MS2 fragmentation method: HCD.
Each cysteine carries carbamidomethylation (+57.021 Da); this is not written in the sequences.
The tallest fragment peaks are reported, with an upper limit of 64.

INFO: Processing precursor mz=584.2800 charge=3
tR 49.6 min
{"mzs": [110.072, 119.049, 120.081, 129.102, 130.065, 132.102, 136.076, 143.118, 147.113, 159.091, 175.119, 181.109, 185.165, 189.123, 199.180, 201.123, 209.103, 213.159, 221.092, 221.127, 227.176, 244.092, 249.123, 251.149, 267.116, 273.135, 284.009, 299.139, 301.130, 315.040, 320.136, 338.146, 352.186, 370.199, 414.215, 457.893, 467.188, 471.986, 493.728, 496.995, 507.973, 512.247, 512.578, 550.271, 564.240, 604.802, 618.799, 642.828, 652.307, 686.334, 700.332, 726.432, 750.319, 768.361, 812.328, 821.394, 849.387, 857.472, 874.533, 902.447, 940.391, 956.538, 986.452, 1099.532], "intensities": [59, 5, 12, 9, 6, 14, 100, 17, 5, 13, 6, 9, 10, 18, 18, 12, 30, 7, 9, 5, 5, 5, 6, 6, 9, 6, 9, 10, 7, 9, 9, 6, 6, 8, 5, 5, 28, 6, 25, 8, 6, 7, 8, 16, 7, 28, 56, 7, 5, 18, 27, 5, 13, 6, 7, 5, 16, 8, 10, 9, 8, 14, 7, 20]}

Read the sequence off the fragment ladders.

The uncharged mass of the precursor at m/z 584.2800 (3+) is 1749.818 Da.

y-ion ladder, read starting at the C-terminus, from H2O plus a proton (19.018):
y1 132.102: +113.084 = L/I
y2 189.123: +57.021 = G
y3 352.186: +163.063 = Y
y5 652.307: +300.121 = a gap that fits H + Y, or N + W (order open)
y7 902.447: +250.140 = a gap that fits H + L/I (order open)
From: last y ion; to: whole peptide (MH+); difference: 848.38 = a gap that this step does not resolve

b ladder, starting at 1.007 for a proton, read from the N-terminus:
b2 209.103: +208.096 = a gap that fits A + H (order open)
b3 338.146: +129.043 = E
b4 467.188: +129.042 = E
b5 564.240: +97.052 = P
b6 750.319: +186.079 = W
b7 849.387: +99.068 = V
b8 986.452: +137.065 = H
b9 1099.532: +113.080 = L/I

Combined: [208.096 Da]EEPWVHL[300.121 Da]YGL. These steps give only the mass of each gap. Leu and Ile weigh the same, so both are written L.

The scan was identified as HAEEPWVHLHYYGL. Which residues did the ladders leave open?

- HA: calculated 208.096, observed 208.096
- HY: calculated 300.122, observed 300.121
Whole peptide: calculated 1749.826 Da, measured 1749.818.

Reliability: 90%
Identified fragments: [(110.072, "imm H"), (132.102, "y1"), (136.076, "imm Y"), (159.091, "imm W"), (181.109, "a2"), (189.123, "y2"), (209.103, "b2"), (221.092, "int(YG)"), (251.149, "int(HL)"), (273.135, "int(HY-CO)"), (301.130, "int(HY)"), (320.136, "b3-H2O"), (338.146, "b3"), (352.186, "y3"), (414.215, "int(LHY)"), (467.188, "b4"), (493.728, "b8 2+"), (512.247, "int(EPWV)"), (550.271, "b9 2+"), (564.240, "b5"), (618.799, "b10 2+"), (642.828, "y10 2+"), (652.307, "y5"), (700.332, "b11 2+"), (750.319, "b6"), (821.394, "a7"), (849.387, "b7"), (902.447, "y7"), (986.452, "b8"), (1099.532, "b9")]